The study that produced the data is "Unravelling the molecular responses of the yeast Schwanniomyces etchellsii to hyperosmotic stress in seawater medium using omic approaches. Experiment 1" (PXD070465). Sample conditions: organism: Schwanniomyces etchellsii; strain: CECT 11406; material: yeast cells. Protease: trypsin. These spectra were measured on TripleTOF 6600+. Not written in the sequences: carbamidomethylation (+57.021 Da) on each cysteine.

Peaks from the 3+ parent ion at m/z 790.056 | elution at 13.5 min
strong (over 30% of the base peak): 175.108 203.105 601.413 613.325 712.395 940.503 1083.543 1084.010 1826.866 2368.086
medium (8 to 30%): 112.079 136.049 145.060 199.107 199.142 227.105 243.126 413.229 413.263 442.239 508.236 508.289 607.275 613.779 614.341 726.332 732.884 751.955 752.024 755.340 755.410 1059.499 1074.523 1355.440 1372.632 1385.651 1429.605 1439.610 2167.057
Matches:
1) TTPELPKSEENSDEVVSNPAPK	probable
Modified residues: none
Elemental formula: C100H162N26O40
Monoisotopic mass: 2367.1442 Da
Bonds covered: 6 of 21
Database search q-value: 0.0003
Observed mass: 2367.146 Da
Order not shown by the fragments: P3-L5, P6-E9, E10-D13, E14-V15, S17-K22
Assignments: y_7 at 712.395, y_20++ at 1083.543, a_2 at 175.108, y_6 at 613.325, y_9 at 940.503, b_2 at 203.105, y_17 at 1826.866, y_20-H2O++ at 1074.523, y_13 at 1385.651